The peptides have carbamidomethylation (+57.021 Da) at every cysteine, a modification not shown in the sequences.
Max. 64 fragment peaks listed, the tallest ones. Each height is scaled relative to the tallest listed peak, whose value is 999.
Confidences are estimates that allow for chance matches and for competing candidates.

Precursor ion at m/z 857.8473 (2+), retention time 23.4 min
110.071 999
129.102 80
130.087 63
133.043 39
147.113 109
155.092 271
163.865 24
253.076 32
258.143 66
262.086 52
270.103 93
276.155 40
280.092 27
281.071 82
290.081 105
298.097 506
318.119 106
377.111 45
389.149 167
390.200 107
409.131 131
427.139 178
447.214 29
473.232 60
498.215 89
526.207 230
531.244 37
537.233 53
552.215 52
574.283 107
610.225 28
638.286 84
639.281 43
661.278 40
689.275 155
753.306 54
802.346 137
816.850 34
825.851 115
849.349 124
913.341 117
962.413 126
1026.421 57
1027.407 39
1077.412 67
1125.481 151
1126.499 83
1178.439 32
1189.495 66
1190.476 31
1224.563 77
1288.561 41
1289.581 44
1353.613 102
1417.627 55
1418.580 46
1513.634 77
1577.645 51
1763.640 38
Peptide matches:
  HCEVYLCDTM(ox)NEK - almost certain
Monoisotopic mass: 1713.6797 Da; Precursor mass error: +0.2 ppm; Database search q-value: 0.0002; Neutral mass: 1713.680 Da; Specificity: one end was not made by the enzyme
Peak assignments:
* 110.071 = Imm-H
* 129.102 = y1-H2O
* 130.087 = y1-NH3
* 133.043 = Imm-C(cam)
* 147.113 = y1
* 258.143 = y2-H2O
* 262.086 = internal M(ox)N
* 270.103 = a2
* 276.155 = y2
* 280.092 = b2-H2O
* 290.081 = internal CE
* 298.097 = b2
* 377.111 = internal CDT
* 389.149 = internal CEV
* 390.200 = y3
* 409.131 = b3-H2O
* 427.139 = b3
* 473.232 = y4-CH4SO
* 498.215 = a4
* 526.207 = b4
* 537.233 = y4
* 552.215 = internal CEVY
* 574.283 = y5-CH4SO
* 638.286 = y5
* 661.278 = a5
* 689.275 = b5
* 753.306 = y6
* 802.346 = b6
* 825.851 = prec-CH4SO 2+
* 849.349 = prec-NH3 2+
* 913.341 = y7
* 1026.421 = y8
* 1077.412 = b8
* 1125.481 = y9-CH4SO
* 1178.439 = b9
* 1189.495 = y9
* 1224.563 = y10-CH4SO
* 1288.561 = y10
* 1513.634 = y12-CH4SO
* 1577.645 = y12

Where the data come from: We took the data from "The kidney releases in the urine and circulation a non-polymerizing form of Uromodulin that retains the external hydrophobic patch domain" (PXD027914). Sample from Homo sapiens. The digesting enzyme was trypsin. The spectra were recorded with HCD fragmentation.